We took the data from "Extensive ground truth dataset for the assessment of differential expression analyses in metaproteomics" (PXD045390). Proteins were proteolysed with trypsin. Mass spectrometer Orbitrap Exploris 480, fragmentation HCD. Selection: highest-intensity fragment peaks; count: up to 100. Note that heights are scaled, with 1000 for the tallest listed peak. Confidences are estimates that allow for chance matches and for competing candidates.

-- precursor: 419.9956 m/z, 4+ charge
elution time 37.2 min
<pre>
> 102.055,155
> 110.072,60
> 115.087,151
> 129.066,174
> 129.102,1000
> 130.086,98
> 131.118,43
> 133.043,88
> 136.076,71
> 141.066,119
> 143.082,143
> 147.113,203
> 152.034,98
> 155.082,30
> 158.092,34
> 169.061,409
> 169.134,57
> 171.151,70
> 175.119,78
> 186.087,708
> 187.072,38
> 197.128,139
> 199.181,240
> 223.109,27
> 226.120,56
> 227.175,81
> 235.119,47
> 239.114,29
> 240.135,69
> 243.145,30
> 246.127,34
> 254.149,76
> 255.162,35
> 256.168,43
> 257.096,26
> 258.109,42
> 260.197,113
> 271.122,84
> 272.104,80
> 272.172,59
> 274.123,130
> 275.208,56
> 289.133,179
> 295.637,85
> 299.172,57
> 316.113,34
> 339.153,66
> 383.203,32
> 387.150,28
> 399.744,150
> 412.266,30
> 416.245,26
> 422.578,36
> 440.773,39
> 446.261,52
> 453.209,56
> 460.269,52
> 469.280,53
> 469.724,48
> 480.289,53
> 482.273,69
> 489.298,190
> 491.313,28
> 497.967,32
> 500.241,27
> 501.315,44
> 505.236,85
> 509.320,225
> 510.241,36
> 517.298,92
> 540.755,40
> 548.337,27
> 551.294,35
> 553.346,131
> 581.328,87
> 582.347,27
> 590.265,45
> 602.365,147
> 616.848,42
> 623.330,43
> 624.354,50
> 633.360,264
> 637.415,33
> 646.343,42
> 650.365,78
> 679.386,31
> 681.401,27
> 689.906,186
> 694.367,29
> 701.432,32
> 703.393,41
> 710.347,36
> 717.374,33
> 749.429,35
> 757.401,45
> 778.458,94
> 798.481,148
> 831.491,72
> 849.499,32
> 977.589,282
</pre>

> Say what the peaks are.
147.113 y1, 275.208 y2, 412.266 y3, 509.320 y4, 255.162 y4++, 637.415 y5, 440.773 y8++, 977.589 y9, 489.298 y9++, 553.346 y10++, 689.906 y12++, 460.269 y12+++, 497.967 y13+++, 186.087 b2, 299.172 b3, 633.360 b12++, 422.578 b12+++, 129.102 y1-H2O, 130.086 y1-NH3, 491.313 y4-H2O, 480.289 y9-H2O++, 169.061 b2-NH3, 624.354 b12-H2O++, 158.092 a2, 469.280 int PGSVK, 110.072 H immonium, 133.043 C(cam) immonium

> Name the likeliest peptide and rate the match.
#1 GQILC[Carbamidomethyl]KPGSVKPHKK: near certain
Likely also present: VVRPEPAKPVTTRPK, 4+, precursor 419.51. Ions: 501.315 y4, 602.365 y5, 701.432 y6, 749.429 b7, 798.481 y7